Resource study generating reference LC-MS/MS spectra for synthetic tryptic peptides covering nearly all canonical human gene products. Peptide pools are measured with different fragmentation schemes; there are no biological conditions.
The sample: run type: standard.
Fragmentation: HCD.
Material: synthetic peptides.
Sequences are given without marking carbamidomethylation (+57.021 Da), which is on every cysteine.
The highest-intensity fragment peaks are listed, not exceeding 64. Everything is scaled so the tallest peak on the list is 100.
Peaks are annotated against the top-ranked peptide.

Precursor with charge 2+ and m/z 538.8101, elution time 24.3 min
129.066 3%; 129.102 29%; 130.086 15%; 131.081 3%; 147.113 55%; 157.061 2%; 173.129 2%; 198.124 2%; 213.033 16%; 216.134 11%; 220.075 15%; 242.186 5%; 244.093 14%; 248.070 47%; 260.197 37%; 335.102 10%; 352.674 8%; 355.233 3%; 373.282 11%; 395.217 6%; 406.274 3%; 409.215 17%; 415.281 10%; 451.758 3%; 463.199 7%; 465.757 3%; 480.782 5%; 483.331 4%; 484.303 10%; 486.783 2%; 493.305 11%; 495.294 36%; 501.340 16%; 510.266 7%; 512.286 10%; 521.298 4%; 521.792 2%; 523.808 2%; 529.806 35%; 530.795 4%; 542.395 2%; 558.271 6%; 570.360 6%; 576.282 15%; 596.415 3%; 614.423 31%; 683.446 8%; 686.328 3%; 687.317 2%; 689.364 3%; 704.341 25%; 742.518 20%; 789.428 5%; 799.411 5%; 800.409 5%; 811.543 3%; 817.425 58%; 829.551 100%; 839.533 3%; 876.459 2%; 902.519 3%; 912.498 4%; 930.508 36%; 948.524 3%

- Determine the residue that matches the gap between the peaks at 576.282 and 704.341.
  gap=128.059; residue=glutamine (Q); residue mass=128.059

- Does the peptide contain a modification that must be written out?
  No, nothing to report.

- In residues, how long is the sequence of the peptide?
  Its length is 9 residues.

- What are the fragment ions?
  y(1) +K = 147.113; y(2) +L = 260.197; y(3) +I = 373.282; y(4) +Q = 501.340; y(5) +I = 614.423; y(6) +K = 742.518; y(7) +S = 829.551; y(7)^2 = 415.281; y(8)^2 +C = 495.294; b(2) +SC = 248.070; b(3) +S = 335.102; b(4) +K = 463.199; b(5) +I = 576.282; b(6) +Q = 704.341; b(6)^2 = 352.674; b(7) +I = 817.425; b(7)^2 = 409.215; b(8) +L = 930.508; b(8)^2 = 465.757; y(1)-18 = 129.102; y(1)-17 = 130.086; y(2)-18 = 242.186; y(4)-18 = 483.331; y(7)-18 = 811.543; y(7)-18^2 = 406.274; y(8)-17^2 = 486.783; b(5)-18 = 558.271; b(6)-18 = 686.328; b(6)-17 = 687.317; b(7)-18 = 799.411; b(8)-18 = 912.498; a(2) = 220.075; a(7) = 789.428; a(8) = 902.519; parent-18^2 = 529.806; internal SK-18 = 198.124; internal SK = 216.134; internal IQI = 355.233; b(7)-18 M+1 = 800.409

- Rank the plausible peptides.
  SCSKIQILK, firm, 99%

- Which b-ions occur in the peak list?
  b2, b3, b4, b5, b6, b7 and b8.

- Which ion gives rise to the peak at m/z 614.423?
  Ion y(5) is the peak at m/z 614.423: the last 5 residues (IQILK), charge 1+.

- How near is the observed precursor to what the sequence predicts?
  Calculation gives m/z 538.8103, hence an error of -0.3 ppm.